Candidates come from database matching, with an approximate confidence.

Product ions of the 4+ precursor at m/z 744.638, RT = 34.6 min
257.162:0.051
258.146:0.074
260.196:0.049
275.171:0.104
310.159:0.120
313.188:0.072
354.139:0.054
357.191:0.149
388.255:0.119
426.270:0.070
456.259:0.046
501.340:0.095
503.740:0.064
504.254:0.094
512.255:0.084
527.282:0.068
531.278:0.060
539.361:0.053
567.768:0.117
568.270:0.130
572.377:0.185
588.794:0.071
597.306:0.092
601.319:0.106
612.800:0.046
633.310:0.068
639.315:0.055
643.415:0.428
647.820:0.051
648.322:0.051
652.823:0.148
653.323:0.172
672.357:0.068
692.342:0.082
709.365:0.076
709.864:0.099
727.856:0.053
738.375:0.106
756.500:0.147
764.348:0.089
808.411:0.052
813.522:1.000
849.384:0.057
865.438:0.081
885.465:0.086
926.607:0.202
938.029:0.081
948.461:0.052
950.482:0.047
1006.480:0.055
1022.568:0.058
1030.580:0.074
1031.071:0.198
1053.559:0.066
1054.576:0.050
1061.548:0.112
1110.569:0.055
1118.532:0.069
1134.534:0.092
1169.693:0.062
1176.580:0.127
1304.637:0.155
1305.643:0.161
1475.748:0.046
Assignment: QLESK(+226.08)WGVSAAAVAVAAGPAAAAAPVEEK
Probability: 0.30
Lower-ranked matches: something unlisted, probability 0.70
Neutral mass: 2974.523 Da
Peak identities:
257.162:0.051 none
258.146:0.074 y2-H2O
260.196:0.049 none
275.171:0.104 none
310.159:0.120 none
313.188:0.072 none
354.139:0.054 none
357.191:0.149 none
388.255:0.119 none
426.270:0.070 none
456.259:0.046 none
501.340:0.095 none
503.740:0.064 none
504.254:0.094 none
512.255:0.084 none
527.282:0.068 y11^2
531.278:0.060 none
539.361:0.053 none
567.768:0.117 none
568.270:0.130 none
572.377:0.185 none
588.794:0.071 none
597.306:0.092 none
601.319:0.106 y5
612.800:0.046 none
633.310:0.068 none
639.315:0.055 none
643.415:0.428 none
647.820:0.051 b10-H2O^2
648.322:0.051 b10-H2O^2 iso1
652.823:0.148 none
653.323:0.172 none
672.357:0.068 y6
692.342:0.082 b11^2
709.365:0.076 none
709.864:0.099 none
727.856:0.053 b12^2
738.375:0.106 none
756.500:0.147 none
764.348:0.089 none
808.411:0.052 none
813.522:1.000 none
849.384:0.057 none
865.438:0.081 none
885.465:0.086 y9
926.607:0.202 none
938.029:0.081 none
948.461:0.052 none
950.482:0.047 none
1006.480:0.055 none
1022.568:0.058 none
1030.580:0.074 none
1031.071:0.198 none
1053.559:0.066 y11
1054.576:0.050 none
1061.548:0.112 none
1110.569:0.055 y12
1118.532:0.069 none
1134.534:0.092 none
1169.693:0.062 none
1176.580:0.127 none
1304.637:0.155 none
1305.643:0.161 none
1475.748:0.046 none

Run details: The sample is from Myxococcus xanthus. The sample: material: cells; treatment: biotin 100 µM and cephalexin 35 µg/ml; time: 4 h; medium: 1% CTT liquid medium; extract: streptavidin enrichment of biotinylated proteins, on-bead tryptic digest. The digestion used trypsin. Instrument and fragmentation method: Orbitrap Exploris 480, HCD.